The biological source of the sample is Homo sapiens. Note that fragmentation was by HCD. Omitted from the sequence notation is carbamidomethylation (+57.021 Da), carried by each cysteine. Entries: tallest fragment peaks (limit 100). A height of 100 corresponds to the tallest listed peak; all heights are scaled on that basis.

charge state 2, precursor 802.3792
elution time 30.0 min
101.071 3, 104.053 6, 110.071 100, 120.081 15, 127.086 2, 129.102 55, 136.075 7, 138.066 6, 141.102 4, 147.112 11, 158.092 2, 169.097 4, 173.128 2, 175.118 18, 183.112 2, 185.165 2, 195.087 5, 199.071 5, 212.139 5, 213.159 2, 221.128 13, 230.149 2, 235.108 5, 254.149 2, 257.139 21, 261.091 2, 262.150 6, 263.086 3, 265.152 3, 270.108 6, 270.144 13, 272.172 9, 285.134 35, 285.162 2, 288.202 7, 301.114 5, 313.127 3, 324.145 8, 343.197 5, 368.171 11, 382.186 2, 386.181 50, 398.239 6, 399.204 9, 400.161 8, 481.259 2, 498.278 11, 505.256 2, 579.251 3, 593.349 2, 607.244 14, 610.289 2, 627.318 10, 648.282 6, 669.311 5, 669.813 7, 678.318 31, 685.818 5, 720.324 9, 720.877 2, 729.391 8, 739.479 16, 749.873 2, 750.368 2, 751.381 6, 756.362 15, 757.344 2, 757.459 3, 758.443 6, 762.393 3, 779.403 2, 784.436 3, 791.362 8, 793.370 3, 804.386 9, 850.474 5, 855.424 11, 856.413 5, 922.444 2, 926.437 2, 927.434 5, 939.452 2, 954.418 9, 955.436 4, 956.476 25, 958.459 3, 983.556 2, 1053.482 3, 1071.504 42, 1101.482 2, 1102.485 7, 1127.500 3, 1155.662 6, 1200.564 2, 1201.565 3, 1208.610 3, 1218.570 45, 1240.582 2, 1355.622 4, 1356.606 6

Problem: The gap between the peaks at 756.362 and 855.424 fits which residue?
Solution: The separation is 99.062, consistent with valine (V) at residue mass 99.068.

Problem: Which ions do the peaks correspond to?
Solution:
110.071,Imm-H
386.181,b3+
1218.570,y10+
1071.504,y9+
285.134,int FH
678.318,y11++
956.476,y8+
257.139,int FH-CO
175.118,y1+
756.362,y6+
120.081,Imm-F
221.128,a2+
368.171,b3-H2O+
855.424,y7+
498.278,y4+
627.318,y5+
399.204,y3+
400.161,int HFN(deam)
669.813,y11-H2O++ isotope
262.150,y2+
648.282,b5+
669.311,y11-H2O++
1355.622,y11+
1201.565,y10-H2O+ isotope
1053.482,y9-H2O+
793.370,parent-H2O++
1200.564,y10-H2O+
158.092,y1-NH3+
382.186,y3-NH3+
939.452,y8-NH3+
610.289,y5-NH3+

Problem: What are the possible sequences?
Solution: TFHFN(deam)TVEEVHSR (confidence 99%)

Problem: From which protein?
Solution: Leukocyte elastase inhibitor (SERPINB1, P30740), residues 57 to 69.

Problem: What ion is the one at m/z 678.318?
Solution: For m/z 678.318, the assignment is y11++: the last 11 residues (HFNTVEEVHSR), charge 2+.

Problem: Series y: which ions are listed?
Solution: y1, y2, y3, y4, y5, y6, y7, y8, y9, y10 and y11.